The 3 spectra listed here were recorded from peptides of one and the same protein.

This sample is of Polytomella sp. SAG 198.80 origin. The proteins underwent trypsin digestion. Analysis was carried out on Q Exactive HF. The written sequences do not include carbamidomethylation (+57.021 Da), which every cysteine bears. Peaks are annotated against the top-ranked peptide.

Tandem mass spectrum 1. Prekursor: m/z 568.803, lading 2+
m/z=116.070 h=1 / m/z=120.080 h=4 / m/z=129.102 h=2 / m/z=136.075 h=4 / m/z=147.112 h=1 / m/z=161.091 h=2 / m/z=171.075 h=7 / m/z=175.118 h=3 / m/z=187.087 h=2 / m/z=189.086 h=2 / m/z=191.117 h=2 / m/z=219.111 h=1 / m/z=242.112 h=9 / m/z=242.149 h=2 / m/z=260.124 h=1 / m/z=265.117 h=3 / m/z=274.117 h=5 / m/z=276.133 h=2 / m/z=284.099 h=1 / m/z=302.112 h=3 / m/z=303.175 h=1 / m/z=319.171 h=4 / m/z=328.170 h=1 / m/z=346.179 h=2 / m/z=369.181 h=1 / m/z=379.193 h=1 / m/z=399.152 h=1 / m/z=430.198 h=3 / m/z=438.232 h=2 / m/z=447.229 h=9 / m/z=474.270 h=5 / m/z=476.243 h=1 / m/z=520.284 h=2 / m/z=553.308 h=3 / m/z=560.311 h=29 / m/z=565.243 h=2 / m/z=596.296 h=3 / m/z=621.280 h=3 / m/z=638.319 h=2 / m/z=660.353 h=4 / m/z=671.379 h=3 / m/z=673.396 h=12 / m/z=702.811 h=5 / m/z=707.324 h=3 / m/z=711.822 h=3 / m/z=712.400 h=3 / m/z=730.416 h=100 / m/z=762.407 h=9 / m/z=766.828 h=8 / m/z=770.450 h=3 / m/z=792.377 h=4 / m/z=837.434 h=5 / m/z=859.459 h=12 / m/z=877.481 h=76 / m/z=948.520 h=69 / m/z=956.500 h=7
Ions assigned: 175.118 y1 +R, 319.171 y3 +GS, 447.229 y4 +Q, 560.311 y5 +L, 673.396 y6 +L, 730.416 y7 +G, 877.481 y8 +F, 948.520 y9 +A, 189.086 b2 +ST, 260.124 b3 +A, 430.198 y4-NH3, 712.400 y7-H2O, 171.075 b2-H2O, 242.112 b3-H2O, 161.091 a2, 191.117 internal AF-CO, 219.111 internal AF, 242.149 internal LQ, 276.133 internal AFG, 120.080 immonium F
What it could be: {"STAFGLLQGSR": "99%"}

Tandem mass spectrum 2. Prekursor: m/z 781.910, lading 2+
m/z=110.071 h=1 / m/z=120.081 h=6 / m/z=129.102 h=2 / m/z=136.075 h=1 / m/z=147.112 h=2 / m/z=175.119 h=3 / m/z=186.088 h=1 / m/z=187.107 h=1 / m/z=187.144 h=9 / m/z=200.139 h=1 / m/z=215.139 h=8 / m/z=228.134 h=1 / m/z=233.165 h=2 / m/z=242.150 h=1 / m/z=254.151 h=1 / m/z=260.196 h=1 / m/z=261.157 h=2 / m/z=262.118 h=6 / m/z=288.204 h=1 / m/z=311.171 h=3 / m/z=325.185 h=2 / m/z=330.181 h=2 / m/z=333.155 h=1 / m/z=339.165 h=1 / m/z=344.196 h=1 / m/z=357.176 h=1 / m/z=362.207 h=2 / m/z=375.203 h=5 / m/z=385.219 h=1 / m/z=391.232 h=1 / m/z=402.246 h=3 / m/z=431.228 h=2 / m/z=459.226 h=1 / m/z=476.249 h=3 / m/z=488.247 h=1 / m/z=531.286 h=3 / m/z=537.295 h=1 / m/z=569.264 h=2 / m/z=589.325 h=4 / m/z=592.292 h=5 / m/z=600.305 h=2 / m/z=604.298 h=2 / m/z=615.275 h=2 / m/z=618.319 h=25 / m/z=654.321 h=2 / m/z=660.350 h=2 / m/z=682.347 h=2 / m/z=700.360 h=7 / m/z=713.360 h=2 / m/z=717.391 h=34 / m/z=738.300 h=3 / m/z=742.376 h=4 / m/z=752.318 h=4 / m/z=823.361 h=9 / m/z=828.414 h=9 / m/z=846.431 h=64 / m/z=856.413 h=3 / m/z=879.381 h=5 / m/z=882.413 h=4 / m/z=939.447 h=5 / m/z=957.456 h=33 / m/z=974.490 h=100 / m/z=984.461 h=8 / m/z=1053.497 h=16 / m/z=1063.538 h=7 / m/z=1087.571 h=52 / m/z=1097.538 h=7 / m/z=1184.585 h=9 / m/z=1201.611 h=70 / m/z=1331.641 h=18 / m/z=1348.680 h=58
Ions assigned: 175.119 y1 +R, 288.204 y2 +I, 402.246 y3 +N, 531.286 y4 +E, 618.319 y5 +S, 974.490 y8 +QEV, 1087.571 y9 +L, 1201.611 y10 +N, 1348.680 y11 +F, 215.139 b2 +TL, 362.207 b3 +F, 476.249 b4 +N, 717.391 b6 +LQ, 846.431 b7 +E, 385.219 y3-NH3, 600.305 y5-H2O, 957.456 y8-NH3, 1184.585 y10-NH3, 344.196 b3-H2O, 459.226 b4-NH3, 700.360 b6-NH3, 187.144 a2, 187.107 internal VS, 200.139 internal NL-CO, 228.134 internal NL, 233.165 internal LF-CO, 242.150 internal LQ, 261.157 internal LF, 262.118 internal FN, 339.165 internal QEV-H2O, 357.176 internal QEV, 375.203 internal LFN, 120.081 immonium F
What it could be: {"TLFNLQEVSENIR": "99%"}

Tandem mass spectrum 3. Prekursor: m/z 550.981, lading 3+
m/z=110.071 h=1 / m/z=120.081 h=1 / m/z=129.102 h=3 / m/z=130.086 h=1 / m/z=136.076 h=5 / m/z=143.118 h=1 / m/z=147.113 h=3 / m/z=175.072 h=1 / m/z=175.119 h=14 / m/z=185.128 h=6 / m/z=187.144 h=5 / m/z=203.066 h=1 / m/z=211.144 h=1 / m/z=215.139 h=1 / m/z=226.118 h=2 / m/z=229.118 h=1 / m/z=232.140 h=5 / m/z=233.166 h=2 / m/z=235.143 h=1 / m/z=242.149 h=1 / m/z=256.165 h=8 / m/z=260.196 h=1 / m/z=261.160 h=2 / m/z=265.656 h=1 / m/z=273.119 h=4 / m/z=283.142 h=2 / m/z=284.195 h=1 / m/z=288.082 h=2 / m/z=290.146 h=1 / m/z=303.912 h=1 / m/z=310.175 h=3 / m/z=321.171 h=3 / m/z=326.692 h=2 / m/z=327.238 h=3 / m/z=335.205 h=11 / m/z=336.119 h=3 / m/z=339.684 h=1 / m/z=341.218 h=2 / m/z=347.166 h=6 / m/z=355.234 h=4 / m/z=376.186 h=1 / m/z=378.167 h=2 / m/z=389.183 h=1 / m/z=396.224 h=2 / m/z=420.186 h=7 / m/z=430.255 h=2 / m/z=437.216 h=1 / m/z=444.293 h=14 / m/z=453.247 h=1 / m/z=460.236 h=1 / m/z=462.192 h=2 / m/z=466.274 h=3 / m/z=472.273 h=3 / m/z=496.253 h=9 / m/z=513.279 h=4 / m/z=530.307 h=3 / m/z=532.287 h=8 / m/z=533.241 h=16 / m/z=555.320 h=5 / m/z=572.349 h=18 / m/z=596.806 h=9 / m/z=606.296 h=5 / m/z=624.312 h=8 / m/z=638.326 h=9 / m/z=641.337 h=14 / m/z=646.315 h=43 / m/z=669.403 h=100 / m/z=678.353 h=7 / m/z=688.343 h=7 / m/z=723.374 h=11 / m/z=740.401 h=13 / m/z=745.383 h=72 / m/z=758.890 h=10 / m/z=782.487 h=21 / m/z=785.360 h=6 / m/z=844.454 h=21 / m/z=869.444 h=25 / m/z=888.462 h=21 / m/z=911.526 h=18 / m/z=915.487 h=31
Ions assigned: 175.119 y1 +R, 444.293 y4 +GIV, 572.349 y5 +Q, 669.403 y6 +P, 335.205 y6++, 782.487 y7 +L, 911.526 y8 +E, 513.279 b4, 641.337 b5 +Q, 321.171 b5++, 740.401 b6 +V, 869.444 b7 +E, 555.320 y5-NH3, 326.692 y6-NH3++, 120.081 b2-H2O++, 496.253 b4-NH3, 624.312 b5-NH3, 723.374 b6-NH3, 211.144 internal LP, 226.118 internal PQ, 229.118 internal VE, 283.142 internal PQG, 396.224 internal LPQG
What it could be: {"KQQQQVELPQGIVR": "99%"}

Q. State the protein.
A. 4-hydroxy-3-methylbut-2-en-1-yl diphosphate synthase (ferredoxin), chloroplastic (PPAR00522_LOCUS323, A0A7S0ULX5, Polytomella parva).

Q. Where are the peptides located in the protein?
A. KQQQQVELPQGIVR (469-482), STAFGLLQGSR (586-596), TLFNLQEVSENIR (613-625).

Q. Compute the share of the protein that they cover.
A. 38 of the 701 residues, or 5%.